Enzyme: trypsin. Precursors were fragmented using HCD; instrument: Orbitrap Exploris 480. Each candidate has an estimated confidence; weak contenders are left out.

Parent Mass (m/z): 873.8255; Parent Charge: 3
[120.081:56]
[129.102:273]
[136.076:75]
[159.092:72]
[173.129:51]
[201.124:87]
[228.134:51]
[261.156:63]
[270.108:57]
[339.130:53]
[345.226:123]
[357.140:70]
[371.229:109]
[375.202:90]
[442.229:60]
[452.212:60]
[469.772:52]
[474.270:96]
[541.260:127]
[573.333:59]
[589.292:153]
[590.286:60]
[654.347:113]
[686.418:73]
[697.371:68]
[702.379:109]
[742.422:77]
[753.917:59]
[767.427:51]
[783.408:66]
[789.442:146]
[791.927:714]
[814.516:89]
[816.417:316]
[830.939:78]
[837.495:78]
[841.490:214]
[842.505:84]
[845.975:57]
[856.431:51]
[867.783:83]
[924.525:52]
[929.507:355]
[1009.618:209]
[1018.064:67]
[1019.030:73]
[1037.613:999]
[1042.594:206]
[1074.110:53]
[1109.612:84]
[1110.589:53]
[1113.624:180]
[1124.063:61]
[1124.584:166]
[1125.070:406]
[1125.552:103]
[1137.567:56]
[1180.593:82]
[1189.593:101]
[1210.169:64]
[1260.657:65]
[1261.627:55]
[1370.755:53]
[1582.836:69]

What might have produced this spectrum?
LSSNAIRVPVPN(deam)GSLAILNLDVNNK
Match probability: 0.95

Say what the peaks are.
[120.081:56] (none)
[129.102:273] (y1-H2O)
[136.076:75] (none)
[159.092:72] (none)
[173.129:51] (a2)
[201.124:87] (b2)
[228.134:51] (internal LN)
[261.156:63] (y2)
[270.108:57] (internal PN(deam)G)
[339.130:53] (none)
[345.226:123] (none)
[357.140:70] (internal PN(deam)GS)
[371.229:109] (none)
[375.202:90] (y3)
[442.229:60] (internal NLDV)
[452.212:60] (none)
[469.772:52] (b9++)
[474.270:96] (y4)
[541.260:127] (internal PN(deam)GSLA)
[573.333:59] (none)
[589.292:153] (y5)
[590.286:60] (none)
[654.347:113] (none)
[686.418:73] (none)
[697.371:68] (b14++)
[702.379:109] (y6)
[742.422:77] (b7)
[753.917:59] (b15++)
[767.427:51] (none)
[783.408:66] (y15-NH3++)
[789.442:146] (b16++)
[791.927:714] (y15++)
[814.516:89] (none)
[816.417:316] (y7)
[830.939:78] (none)
[837.495:78] (none)
[841.490:214] (b8)
[842.505:84] (none)
[845.975:57] (b17++)
[856.431:51] (none)
[867.783:83] (none)
[924.525:52] (none)
[929.507:355] (y8)
[1009.618:209] (a10)
[1018.064:67] (none)
[1019.030:73] (none)
[1037.613:999] (b10)
[1042.594:206] (y9)
[1074.110:53] (y20++)
[1109.612:84] (y21++)
[1110.589:53] (none)
[1113.624:180] (y10)
[1124.063:61] (none)
[1124.584:166] (none)
[1125.070:406] (none)
[1125.552:103] (none)
[1137.567:56] (none)
[1180.593:82] (none)
[1189.593:101] (none)
[1210.169:64] (y23++)
[1260.657:65] (none)
[1261.627:55] (none)
[1370.755:53] (y13)
[1582.836:69] (y15)

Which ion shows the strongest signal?
For m/z 1037.613, the assignment is b10: the first 10 residues (LSSNAIRVPV), charge 1+.

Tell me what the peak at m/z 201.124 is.
The ion observed at m/z 201.124 is b2. It represents the first 2 residues (LS), charge 1+.

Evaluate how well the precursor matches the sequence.
Calculated m/z 873.8203 implies an error of +5.9 ppm.

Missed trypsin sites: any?
1 in total, after R7.